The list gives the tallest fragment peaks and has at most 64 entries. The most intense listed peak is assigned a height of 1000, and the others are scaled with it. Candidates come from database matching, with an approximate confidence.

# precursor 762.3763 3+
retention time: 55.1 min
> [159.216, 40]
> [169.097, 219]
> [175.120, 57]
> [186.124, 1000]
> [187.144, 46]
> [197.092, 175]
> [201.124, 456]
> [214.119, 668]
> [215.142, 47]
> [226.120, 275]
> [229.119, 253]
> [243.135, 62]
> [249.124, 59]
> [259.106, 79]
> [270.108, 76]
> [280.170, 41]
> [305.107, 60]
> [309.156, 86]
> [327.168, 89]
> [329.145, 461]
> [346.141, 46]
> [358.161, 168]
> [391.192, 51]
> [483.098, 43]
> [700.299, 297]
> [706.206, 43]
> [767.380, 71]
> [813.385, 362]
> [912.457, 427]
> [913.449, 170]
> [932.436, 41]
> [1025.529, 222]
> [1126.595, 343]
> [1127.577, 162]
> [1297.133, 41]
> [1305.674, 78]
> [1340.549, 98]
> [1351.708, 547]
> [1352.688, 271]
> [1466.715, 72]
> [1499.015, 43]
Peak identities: 175.120 is y1, 391.192 is y3, 700.299 is y6, 813.385 is y7, 912.457 is y8, 1025.529 is y9, 1126.595 is y10, 1351.708 is y12, 1466.715 is y13, 214.119 is b2, 329.145 is b3, 913.449 is y16-H2O++, 197.092 is b2-NH3, 186.124 is a2, 201.124 is internal-DI-CO, 226.120 is internal-PQ, 229.119 is internal-DI, 243.135 is internal-IE, 249.124 is internal-FT, 309.156 is internal-PQT-H2O, 327.168 is internal-PQT, 358.161 is internal-DIE
Leading candidate: NVDIEFTDPQTLVIS(+27.99)GHSER
Confidence: 0.80
Alternatives: NVDIEFTDPQTLVISGHS(+27.99)ER (0.05)
Too few site-determining ions to place the modification firmly.
Protein match: SHSP domain-containing protein (SMACR_09240, A0A8S8ZPG0); Location: 84-103; Organism: Sordaria macrospora; Precursor neutral mass: 2284.107 Da

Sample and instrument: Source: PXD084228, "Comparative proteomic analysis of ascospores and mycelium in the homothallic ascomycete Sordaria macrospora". The origin of the sample is Sordaria macrospora. Digestion protease: trypsin. Run on Q Exactive HF, fragmented with HCD.